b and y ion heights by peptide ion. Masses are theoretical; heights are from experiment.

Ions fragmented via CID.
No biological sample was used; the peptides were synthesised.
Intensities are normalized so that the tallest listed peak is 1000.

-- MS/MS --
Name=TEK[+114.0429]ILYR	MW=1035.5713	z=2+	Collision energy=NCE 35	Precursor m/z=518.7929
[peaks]
175.119:150 [y1]
231.098:210 [b2]
338.182:780 [y2]
403.748:1000 [y5^2]
451.266:710 [y3]
468.269:80 [y6^2]
473.235:540 [b3]
564.350:850 [y4]
586.320:280 [b4]
699.404:410 [b5]
806.488:840 [y5]
862.467:200 [b6]
935.531:20 [y6]

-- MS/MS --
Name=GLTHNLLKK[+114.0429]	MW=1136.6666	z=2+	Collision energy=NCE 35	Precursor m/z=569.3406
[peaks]
171.113:10 [b2]
261.156:680 [y1]
262.135:50 [b5^2]
272.160:50 [b3]
365.235:40 [y5^2]
375.219:40 [b7^2]
389.251:530 [y2]
409.219:170 [b4]
433.764:930 [y6^2]
439.266:30 [b8^2]
484.288:1000 [y7^2]
502.335:370 [y3]
523.262:230 [b5]
540.830:510 [y8^2]
615.419:320 [y4]
636.346:330 [b6]
729.462:640 [y5]
749.430:640 [b7]
866.521:180 [y6]
877.525:400 [b8]
967.568:70 [y7]

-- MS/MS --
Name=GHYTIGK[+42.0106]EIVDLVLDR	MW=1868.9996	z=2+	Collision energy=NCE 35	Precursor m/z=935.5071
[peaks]
290.146:20 [y2]
358.151:140 [b3]
403.230:190 [y3]
459.199:100 [b4]
502.298:140 [y4]
536.306:10 [y9^2]
572.283:160 [b5]
615.382:350 [y5]
629.304:100 [b6]
706.411:10 [y12^2]
730.409:300 [y6]
799.410:220 [b7]
829.478:270 [y7]
838.467:120 [y14^2]
906.996:60 [y15^2]
928.452:90 [b8]
942.562:110 [y8]
1041.536:180 [b9]
1071.604:310 [y9]
1140.605:210 [b10]
1241.710:180 [y10]
1255.632:200 [b11]
1298.731:1000 [y11]
1368.716:110 [b12]
1411.816:210 [y12]
1467.784:210 [b13]
1512.863:240 [y13]
1580.868:60 [b14]
1675.927:170 [y14]
1695.895:60 [b15]

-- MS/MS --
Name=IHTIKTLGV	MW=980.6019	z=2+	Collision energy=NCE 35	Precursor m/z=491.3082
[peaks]
175.108:20 [y2]
233.145:10 [b4^2]
251.150:720 [b2]
288.192:20 [y3]
315.713:10 [y6^2]
352.198:120 [b3]
389.239:50 [y4]
404.258:30 [b7^2]
432.769:210 [b8^2]
434.766:490 [y8^2]
465.282:40 [b4]
517.334:60 [y5]
593.377:40 [b5]
630.419:250 [y6]
694.425:20 [b6]
731.466:1000 [y7]
807.509:30 [b7]
864.530:20 [b8]

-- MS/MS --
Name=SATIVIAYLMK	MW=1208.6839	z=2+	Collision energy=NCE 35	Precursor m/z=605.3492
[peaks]
260.124:96 [b3]
278.153:115 [y2]
373.208:154 [b4]
391.237:192 [y3]
472.277:365 [b5]
526.315:173 [y9^2]
554.301:1000 [y4]
561.833:58 [y10^2]
585.361:289 [b6]
625.338:442 [y5]
656.398:442 [b7]
738.422:808 [y6]
819.461:135 [b8]
837.490:846 [y7]
932.545:173 [b9]
950.574:212 [y8]
1051.622:173 [y9]
1063.586:212 [b10]